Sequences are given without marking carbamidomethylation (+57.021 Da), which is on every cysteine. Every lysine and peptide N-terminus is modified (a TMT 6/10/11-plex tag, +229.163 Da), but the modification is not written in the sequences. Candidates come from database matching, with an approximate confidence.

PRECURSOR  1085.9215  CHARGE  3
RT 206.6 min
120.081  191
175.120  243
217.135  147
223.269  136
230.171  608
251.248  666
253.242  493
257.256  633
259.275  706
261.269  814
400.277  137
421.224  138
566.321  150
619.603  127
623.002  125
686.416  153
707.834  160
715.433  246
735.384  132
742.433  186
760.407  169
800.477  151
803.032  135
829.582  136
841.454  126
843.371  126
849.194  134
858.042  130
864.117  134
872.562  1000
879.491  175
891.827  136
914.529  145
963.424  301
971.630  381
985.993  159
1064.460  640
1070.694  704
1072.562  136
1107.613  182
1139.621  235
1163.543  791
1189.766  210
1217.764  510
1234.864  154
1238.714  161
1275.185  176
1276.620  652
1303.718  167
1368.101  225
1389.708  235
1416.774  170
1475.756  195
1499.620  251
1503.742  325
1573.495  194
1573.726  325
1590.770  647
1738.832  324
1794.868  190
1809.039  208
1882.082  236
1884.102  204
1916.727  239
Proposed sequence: AVKDVVFPFGFSNLIVTCQEEEIR, 0.99
Mods: only the fixed ones; Molecular formula: C143[13C]8H237N33[15N]2O42S; Theoretical neutral mass: 3254.7415 Da; Precursor mass error: +0.4 ppm; Matched intensity: 45%; Bonds covered: 14 of 23
Peaks accounted for: b4 at 872.562, y9 at 1163.543, b6 at 1070.694, y10 at 1276.620, y13 at 1590.770, y8 at 1064.460, cleaved tag at 230.171, b7 at 1217.764, b5 at 971.630, y12 at 1503.742, y13-17 at 1573.726, y7 at 963.424, y1 at 175.120, y11 at 1389.708, a7 at 1189.766, b22-18^2 at 1475.756, immonium F at 120.081, y15 at 1794.868, b2 at 400.277

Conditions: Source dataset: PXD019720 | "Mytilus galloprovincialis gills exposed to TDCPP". Source species: Mytilus galloprovincialis. Conditions of this sample: run type: fraction series; material: gills; mixed conditions: control, solvent control (acetone) and TDCPP 10 µg/L at 7 and 28 days; extract: high pH reversed-phase peptide fraction; fraction: fraction 7. Proteolysis: trypsin. MS/MS acquired on LTQ Orbitrap Elite.